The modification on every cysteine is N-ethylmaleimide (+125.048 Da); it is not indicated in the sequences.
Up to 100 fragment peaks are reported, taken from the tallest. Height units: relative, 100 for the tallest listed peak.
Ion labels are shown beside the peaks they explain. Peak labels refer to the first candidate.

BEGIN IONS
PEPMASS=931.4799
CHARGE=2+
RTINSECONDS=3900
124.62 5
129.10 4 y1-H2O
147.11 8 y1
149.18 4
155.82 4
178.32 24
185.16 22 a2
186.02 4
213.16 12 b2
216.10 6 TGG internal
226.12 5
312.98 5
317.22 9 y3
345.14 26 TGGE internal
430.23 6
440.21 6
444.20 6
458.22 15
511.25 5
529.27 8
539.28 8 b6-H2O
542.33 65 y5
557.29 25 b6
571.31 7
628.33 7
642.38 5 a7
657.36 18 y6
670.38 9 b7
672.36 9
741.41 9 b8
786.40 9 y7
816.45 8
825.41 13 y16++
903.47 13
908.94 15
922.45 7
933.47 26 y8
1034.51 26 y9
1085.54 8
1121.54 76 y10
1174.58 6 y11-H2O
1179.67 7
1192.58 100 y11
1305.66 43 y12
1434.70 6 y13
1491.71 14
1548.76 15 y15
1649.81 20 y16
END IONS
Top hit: LVTGGEIASTFEDPQAVK, 0.99
Modifications: none
Chemical formula: C82H132N20O29
Calculated mass: 1860.9469 Da
Explained intensity: 75%
Bond coverage: 13 of 17
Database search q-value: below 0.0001
Cleavage: one end was not made by the enzyme

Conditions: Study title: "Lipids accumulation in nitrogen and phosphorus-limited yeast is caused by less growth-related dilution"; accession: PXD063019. The study's record names Yarrowia lipolytica and Rhodotorula toruloides. Conditions of this sample: strain: IFO0880; material: cells; method: label-free data-dependent acquisition, Orbitrap Fusion Lumos. Digestion protease: trypsin. Precursor fragmentation: HCD.